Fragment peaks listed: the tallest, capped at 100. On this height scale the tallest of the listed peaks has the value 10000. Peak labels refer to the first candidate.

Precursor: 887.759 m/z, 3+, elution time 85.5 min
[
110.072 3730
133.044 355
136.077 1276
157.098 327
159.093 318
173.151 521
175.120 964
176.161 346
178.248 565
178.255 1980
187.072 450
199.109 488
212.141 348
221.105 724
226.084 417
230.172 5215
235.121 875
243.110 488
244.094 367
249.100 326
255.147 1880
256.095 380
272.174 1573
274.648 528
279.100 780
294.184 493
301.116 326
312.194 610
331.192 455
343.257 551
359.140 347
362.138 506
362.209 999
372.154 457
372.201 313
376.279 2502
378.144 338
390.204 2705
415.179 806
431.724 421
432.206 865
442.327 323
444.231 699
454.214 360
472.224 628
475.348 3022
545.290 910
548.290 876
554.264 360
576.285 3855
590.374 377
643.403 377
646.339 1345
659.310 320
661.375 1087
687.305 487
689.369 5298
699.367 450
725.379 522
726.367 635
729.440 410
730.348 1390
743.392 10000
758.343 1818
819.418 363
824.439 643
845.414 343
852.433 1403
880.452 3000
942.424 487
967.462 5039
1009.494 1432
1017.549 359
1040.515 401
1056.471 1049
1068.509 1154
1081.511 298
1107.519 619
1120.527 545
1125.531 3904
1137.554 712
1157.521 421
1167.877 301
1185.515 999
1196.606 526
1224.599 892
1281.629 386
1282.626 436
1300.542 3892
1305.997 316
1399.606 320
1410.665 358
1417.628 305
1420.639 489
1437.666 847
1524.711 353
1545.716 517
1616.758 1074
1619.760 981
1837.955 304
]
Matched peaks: y6 at 743.392, b3 at 689.369, intact tag at 230.172, b5 at 967.462, b7 at 1125.531, b2 at 576.285, H immonium at 110.072, y7 at 880.452, b1 at 390.204, y2-NH3 at 255.147, y2 at 272.174, y8 at 1009.494, b4 at 852.433, y5 at 646.339, Y immonium at 136.077, b6 at 1068.509, a3 at 661.375, a1 at 362.209, y1 at 175.120, y4 at 545.290, b8 at 1224.599, a2 at 548.290, int(HP) at 235.121, y3 at 432.206, y12 at 1437.666, y3-NH3 at 415.179, int(YD) at 279.100, y9 at 1137.554, a4 at 824.439, y6-NH3 at 726.367, int(PTLC(+57.02)) at 472.224, b7-H2O at 1107.519, int(PTL) at 312.194, y9-NH3 at 1120.527, a8 at 1196.606, y6-H2O at 725.379, int(PTL-H2O) at 294.184, y12-NH3 at 1420.639, int(NQ) at 243.110, int(PT) at 199.109, int(ENQ) at 372.154, int(GE) at 187.072, b9 13C at 1282.626, y7-H2O(2+) at 431.724, int(EN-H2O) at 226.084, a6 at 1040.515, b9 at 1281.629, int(EN) at 244.094, b10 at 1410.665, C(cam) immonium at 133.044, b11 at 1524.711, int(GV) at 157.098, int(GEN) at 301.116, W immonium at 159.093, y6(2+) at 372.201
Top candidate: (+229.16)-C(+57.02)WIYDTGVGENQEHPTLC(+57.02)PR
Confidence: near certain
Could also be: n/a
Formula: C112[13C]4H174N31[15N]O36S2
Matched intensity: 70%
Bonds covered: 19 of 19
Protein match: Isoleucine--tRNA ligase (ileS, B8FT35)
Location: 895-914
Organism: Desulfitobacterium hafniense
Measured neutral mass: 2660.255 Da
Stretches of unproven order: none

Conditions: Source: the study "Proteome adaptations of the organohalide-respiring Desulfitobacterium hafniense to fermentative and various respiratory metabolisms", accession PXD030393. Taxonomy: Desulfitobacterium hafniense DCB-2. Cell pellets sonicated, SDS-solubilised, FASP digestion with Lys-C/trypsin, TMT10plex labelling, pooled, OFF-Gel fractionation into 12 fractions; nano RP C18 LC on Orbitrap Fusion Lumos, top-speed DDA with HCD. Protease for the digest: trypsin. Spectra were recorded on Orbitrap Fusion Lumos using HCD fragmentation.